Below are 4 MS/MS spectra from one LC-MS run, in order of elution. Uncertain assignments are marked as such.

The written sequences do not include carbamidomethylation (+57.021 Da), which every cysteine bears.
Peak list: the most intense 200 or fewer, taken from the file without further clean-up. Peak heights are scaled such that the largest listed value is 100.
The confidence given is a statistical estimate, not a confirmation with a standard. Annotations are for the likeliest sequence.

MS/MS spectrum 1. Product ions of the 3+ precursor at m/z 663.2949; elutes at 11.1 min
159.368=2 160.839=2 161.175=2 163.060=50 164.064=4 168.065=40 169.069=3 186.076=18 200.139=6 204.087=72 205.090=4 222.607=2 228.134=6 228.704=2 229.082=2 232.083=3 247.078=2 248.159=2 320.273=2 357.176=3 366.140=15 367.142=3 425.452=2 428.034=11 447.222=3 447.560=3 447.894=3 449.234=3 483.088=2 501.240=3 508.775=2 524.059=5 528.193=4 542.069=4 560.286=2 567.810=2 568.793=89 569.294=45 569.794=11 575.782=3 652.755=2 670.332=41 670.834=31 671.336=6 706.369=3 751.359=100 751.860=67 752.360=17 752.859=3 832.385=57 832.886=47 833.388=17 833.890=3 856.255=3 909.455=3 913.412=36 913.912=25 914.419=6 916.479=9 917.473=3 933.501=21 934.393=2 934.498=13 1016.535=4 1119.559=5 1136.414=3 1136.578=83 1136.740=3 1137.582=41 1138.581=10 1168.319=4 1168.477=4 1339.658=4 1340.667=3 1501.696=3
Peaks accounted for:
- 248.159: y2
- 449.234: y4
- 706.369: y6
- 228.134: b2
- 357.176: b3
- 200.139: a2
- 168.065: HexNAc-2H2O
- 186.076: HexNAc-H2O
- 204.087: HexNAc
- 366.140: HexHexNAc
- 447.222: Y2^3
- 501.240: Y3^3
- 528.193: Hex2HexNAc
- 568.793: Y1^2
- 670.332: Y2^2
- 751.359: Y3^2
- 832.385: Y4^2
- 913.412: Y5^2
- 933.501: Y0
- 1136.578: Y1
- 1339.658: Y2
- 1501.696: Y3
- 169.069: HexNAc-2H2O isotope
- 205.090: HexNAc isotope
- 367.142: HexHexNAc isotope
- 447.560: Y2^3 isotope
- 447.894: Y2^3 2nd isotope
- 569.294: Y1^2 isotope
- 569.794: Y1^2 2nd isotope
- 670.834: Y2^2 isotope
- 671.336: Y2^2 2nd isotope
- 751.860: Y3^2 isotope
- 752.360: Y3^2 2nd isotope
- 752.859: Y3^2 3rd isotope
- 832.886: Y4^2 isotope
- 833.388: Y4^2 2nd isotope
- 833.890: Y4^2 3rd isotope
- 913.912: Y5^2 isotope
- 914.419: Y5^2 2nd isotope
- 934.498: Y0 isotope
- 1137.582: Y1 isotope
- 1138.581: Y1 2nd isotope
- 1340.667: Y2 isotope
Matches:
#1 NLEKN(HexNAc2Hex4)STK	strong

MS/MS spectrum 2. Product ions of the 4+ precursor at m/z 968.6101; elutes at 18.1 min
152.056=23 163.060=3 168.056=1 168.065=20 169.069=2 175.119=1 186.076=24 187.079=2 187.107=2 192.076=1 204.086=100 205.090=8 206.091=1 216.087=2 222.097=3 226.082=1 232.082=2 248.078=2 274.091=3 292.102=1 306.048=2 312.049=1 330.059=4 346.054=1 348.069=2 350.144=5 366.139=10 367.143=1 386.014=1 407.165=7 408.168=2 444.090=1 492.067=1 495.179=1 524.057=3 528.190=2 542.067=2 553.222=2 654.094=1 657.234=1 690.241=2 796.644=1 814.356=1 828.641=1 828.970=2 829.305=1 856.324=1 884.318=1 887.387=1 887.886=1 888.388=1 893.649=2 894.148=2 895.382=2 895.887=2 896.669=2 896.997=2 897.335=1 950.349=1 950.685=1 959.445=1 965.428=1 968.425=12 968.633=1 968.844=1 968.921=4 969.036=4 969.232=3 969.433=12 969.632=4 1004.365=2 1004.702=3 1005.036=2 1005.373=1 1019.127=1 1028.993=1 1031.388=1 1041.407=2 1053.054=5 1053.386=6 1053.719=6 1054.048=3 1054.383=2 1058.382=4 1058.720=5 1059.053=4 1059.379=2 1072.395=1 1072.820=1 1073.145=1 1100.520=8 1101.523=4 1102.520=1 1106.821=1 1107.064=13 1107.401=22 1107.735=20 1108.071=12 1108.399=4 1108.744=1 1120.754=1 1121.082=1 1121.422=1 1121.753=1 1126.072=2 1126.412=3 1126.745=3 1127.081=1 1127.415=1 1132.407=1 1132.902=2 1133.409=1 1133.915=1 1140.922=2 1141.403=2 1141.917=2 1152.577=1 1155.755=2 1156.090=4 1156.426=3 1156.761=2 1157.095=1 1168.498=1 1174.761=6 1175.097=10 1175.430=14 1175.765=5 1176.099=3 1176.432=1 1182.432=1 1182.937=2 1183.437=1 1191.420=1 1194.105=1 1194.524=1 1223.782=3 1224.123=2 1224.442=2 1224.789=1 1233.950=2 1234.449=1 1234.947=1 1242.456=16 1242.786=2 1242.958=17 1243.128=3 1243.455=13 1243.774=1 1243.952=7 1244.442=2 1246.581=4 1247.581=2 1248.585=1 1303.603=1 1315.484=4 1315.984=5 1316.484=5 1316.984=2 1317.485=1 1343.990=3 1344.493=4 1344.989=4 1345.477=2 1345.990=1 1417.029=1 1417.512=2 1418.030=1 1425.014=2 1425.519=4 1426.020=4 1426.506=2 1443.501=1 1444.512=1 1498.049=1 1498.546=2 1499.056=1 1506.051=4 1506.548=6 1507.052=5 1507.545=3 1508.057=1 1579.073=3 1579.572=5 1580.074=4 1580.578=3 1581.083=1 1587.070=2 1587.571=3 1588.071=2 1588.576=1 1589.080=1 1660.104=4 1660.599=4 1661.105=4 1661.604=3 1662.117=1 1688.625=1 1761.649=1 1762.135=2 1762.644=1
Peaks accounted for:
- 175.119: y1
- 495.179: y3
- 690.241: b6
- 884.318: b8
- 187.107: a2
- 856.324: a8
- 168.065: HexNAc-2H2O
- 186.076: HexNAc-H2O
- 204.086: HexNAc
- 366.139: HexHexNAc
- 528.190: Hex2HexNAc
- 828.641: Y1^3
- 1004.365: Y4^3
- 1058.382: Y5^3
- 1140.922: Y0^2
- 1242.456: Y1^2
- 1315.484: Y1+Fuc^2
- 1343.990: Y2^2
- 1417.029: Y2+Fuc^2
- 1425.014: Y3^2
- 1506.051: Y4^2
- 1587.070: Y5^2
- 169.069: HexNAc-2H2O isotope
- 187.079: HexNAc-H2O isotope
- 205.090: HexNAc isotope
- 206.091: HexNAc 2nd isotope
- 367.143: HexHexNAc isotope
- 828.970: Y1^3 isotope
- 829.305: Y1^3 2nd isotope
- 1004.702: Y4^3 isotope
- 1005.036: Y4^3 2nd isotope
- 1005.373: Y4^3 3rd isotope
- 1058.720: Y5^3 isotope
- 1059.053: Y5^3 2nd isotope
- 1059.379: Y5^3 3rd isotope
- 1242.958: Y1^2 isotope
- 1243.455: Y1^2 2nd isotope
- 1243.952: Y1^2 3rd isotope
- 1315.984: Y1+Fuc^2 isotope
- 1316.484: Y1+Fuc^2 2nd isotope
- 1316.984: Y1+Fuc^2 3rd isotope
- 1344.493: Y2^2 isotope
- 1344.989: Y2^2 2nd isotope
- 1425.519: Y3^2 isotope
- 1426.020: Y3^2 2nd isotope
- 1506.548: Y4^2 isotope
- 1507.052: Y4^2 2nd isotope
- 1507.545: Y4^2 3rd isotope
- 1587.571: Y5^2 isotope
- 1588.071: Y5^2 2nd isotope
- 1588.576: Y5^2 3rd isotope
Matches:
#1 DVECGEGHFCHDNQTCCR, glycosylated (about 1591 Da of glycan, composition uncertain)	strong

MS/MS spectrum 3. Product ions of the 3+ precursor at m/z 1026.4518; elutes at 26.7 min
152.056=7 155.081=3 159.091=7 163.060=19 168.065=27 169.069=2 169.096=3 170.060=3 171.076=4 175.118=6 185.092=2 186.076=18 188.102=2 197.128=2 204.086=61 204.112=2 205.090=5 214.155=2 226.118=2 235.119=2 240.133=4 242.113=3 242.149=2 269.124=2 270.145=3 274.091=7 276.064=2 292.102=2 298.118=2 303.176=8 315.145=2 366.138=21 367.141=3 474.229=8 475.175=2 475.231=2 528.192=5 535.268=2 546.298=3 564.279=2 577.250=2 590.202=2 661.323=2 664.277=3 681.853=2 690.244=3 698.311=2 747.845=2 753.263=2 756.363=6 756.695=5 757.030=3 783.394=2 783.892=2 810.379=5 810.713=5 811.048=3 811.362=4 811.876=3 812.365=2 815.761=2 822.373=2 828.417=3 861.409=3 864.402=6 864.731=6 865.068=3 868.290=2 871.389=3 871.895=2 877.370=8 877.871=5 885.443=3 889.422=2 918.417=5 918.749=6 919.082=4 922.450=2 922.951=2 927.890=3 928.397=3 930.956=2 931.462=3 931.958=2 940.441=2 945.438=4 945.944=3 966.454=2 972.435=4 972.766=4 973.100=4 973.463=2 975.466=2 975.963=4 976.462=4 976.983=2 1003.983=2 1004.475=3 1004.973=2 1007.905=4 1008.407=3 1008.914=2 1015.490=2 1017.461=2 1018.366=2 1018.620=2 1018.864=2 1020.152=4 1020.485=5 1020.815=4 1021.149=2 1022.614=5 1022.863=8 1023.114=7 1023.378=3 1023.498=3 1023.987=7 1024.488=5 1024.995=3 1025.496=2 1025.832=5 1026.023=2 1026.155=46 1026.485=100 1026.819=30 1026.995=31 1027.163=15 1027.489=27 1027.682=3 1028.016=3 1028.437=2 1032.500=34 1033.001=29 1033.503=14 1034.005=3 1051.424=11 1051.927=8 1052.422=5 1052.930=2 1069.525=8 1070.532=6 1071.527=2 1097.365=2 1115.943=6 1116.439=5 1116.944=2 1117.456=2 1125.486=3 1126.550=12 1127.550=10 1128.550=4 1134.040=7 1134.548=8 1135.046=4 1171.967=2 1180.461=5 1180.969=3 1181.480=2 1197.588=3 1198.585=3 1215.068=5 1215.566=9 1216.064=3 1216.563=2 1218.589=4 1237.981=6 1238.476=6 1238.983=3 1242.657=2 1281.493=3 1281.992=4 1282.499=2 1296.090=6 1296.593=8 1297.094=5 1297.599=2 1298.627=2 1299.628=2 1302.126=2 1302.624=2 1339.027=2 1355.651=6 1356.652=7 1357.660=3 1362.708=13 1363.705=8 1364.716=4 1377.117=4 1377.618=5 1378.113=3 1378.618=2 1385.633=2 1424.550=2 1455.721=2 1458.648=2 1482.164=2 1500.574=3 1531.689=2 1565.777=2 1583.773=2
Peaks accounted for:
- 175.118: y1
- 303.176: y2
- 546.298: y4
- 661.323: y5
- 1218.589: y10
- 214.155: a2
- 168.065: HexNAc-2H2O
- 186.076: HexNAc-H2O
- 204.086: HexNAc
- 366.138: HexHexNAc
- 528.192: Hex2HexNAc
- 756.363: Y2^3
- 864.402: Y4^3
- 918.417: Y5^3
- 1032.500: Y1^2
- 1134.040: Y2^2
- 1215.068: Y3^2
- 1296.090: Y4^2
- 1377.117: Y5^2
- 159.091: imm. W
- 169.069: HexNAc-2H2O isotope
- 205.090: HexNAc isotope
- 367.141: HexHexNAc isotope
- 756.695: Y2^3 isotope
- 757.030: Y2^3 2nd isotope
- 864.731: Y4^3 isotope
- 865.068: Y4^3 2nd isotope
- 918.749: Y5^3 isotope
- 919.082: Y5^3 2nd isotope
- 1033.001: Y1^2 isotope
- 1033.503: Y1^2 2nd isotope
- 1034.005: Y1^2 3rd isotope
- 1134.548: Y2^2 isotope
- 1135.046: Y2^2 2nd isotope
- 1215.566: Y3^2 isotope
- 1216.064: Y3^2 2nd isotope
- 1216.563: Y3^2 3rd isotope
- 1296.593: Y4^2 isotope
- 1297.094: Y4^2 2nd isotope
- 1297.599: Y4^2 3rd isotope
- 1377.618: Y5^2 isotope
- 1378.113: Y5^2 2nd isotope
- 1378.618: Y5^2 3rd isotope
Matches:
#1 QINSSISGNLWDKDQR carrying about 1216 Da of N-glycan of unsettled composition	strong

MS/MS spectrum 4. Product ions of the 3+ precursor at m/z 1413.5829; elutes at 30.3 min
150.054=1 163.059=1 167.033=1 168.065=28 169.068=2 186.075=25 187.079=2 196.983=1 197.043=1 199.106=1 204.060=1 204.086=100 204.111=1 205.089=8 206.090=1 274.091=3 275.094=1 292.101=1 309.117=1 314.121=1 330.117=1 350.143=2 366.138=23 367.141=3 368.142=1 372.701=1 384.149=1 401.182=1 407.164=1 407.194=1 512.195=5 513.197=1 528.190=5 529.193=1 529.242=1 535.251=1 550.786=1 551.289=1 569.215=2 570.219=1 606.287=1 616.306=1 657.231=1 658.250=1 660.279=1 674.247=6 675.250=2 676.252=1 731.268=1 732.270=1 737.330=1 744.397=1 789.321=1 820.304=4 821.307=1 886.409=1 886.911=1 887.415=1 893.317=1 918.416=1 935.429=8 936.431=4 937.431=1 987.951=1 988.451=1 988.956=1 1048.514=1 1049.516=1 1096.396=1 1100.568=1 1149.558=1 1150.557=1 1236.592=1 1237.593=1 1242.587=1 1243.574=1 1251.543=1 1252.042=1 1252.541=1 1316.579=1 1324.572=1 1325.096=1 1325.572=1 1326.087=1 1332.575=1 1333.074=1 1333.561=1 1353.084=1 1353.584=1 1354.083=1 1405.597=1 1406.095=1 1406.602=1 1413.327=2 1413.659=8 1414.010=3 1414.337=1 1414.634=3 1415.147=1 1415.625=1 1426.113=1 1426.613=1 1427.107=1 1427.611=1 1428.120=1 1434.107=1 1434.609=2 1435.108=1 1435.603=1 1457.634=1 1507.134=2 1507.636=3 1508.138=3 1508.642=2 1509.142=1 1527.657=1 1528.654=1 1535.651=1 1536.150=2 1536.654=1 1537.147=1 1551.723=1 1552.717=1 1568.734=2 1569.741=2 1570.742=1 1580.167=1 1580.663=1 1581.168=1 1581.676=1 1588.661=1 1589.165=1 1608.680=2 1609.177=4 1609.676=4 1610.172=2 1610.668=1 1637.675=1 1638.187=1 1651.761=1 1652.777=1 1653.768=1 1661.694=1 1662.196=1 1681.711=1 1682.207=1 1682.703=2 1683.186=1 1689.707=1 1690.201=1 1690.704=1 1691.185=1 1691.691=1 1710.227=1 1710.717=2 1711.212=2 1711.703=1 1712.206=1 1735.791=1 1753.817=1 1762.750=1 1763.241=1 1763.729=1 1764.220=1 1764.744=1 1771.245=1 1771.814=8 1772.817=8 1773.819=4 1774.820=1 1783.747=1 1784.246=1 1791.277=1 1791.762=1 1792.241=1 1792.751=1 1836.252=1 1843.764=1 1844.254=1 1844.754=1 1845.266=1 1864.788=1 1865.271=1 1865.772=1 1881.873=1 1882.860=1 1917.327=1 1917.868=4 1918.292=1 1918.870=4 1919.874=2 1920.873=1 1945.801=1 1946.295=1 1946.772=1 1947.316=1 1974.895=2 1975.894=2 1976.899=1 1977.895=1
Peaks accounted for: none made
Matches: unassigned

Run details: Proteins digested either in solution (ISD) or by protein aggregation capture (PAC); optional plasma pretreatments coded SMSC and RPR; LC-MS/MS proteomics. The protein sample was treated with trypsin for digestion. These are HCD spectra.